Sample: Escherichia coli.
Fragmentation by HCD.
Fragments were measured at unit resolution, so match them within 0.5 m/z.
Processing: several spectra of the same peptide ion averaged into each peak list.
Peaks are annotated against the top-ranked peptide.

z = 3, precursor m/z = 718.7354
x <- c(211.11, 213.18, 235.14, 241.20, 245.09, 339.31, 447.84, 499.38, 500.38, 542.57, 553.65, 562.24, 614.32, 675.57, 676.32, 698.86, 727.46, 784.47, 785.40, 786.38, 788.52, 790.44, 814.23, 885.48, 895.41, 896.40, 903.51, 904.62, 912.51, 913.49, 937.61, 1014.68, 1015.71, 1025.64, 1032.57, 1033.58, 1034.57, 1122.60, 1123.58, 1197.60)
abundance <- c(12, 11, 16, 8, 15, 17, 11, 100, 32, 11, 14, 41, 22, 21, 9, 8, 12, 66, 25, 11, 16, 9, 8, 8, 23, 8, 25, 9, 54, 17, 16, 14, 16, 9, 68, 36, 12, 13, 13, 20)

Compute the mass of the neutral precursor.
M = (m/z − 1.00728) × 3 = 2153.184 Da.

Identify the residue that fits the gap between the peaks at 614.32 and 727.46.
Gap of 113.14 observed, consistent with residue mass 113.08 for leucine or isoleucine (L/I).

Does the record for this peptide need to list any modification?
Modifications to report: none.

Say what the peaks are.
y4 (499.38), y5 +D (614.32), y6 +L (727.46), y7 +G (784.47), y8 +Q (912.51), y9 +L (1025.64), y10 +P (1122.60), b2 +HP (235.14), b7 (788.52), b8 +D (903.51), b9 +E (1032.57), y8-NH3 (895.41), b8-H2O (885.48), y10++ or b5 (562.24), b6 or y12-NH3++ (675.57), y4 isotope (500.38), y7 isotope (785.40), y8-NH3 isotope (896.40), b8 isotope (904.62), y8 isotope (913.49), b9 isotope (1033.58)

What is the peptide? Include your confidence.
HPTLLILDEPLQGLDPLNR (confidence 99%)

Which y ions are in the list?
y4, y5, y6, y7, y8, y9 and y10.

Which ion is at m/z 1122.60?
m/z 1122.60 is identified as y10, representing the last 10 residues (PLQGLDPLNR), charge 1+.

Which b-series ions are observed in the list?
b2, b7, b8 and b9.

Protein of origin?
ABC transporter ATP-binding protein ModF (modF, P31060), residues 419 to 437.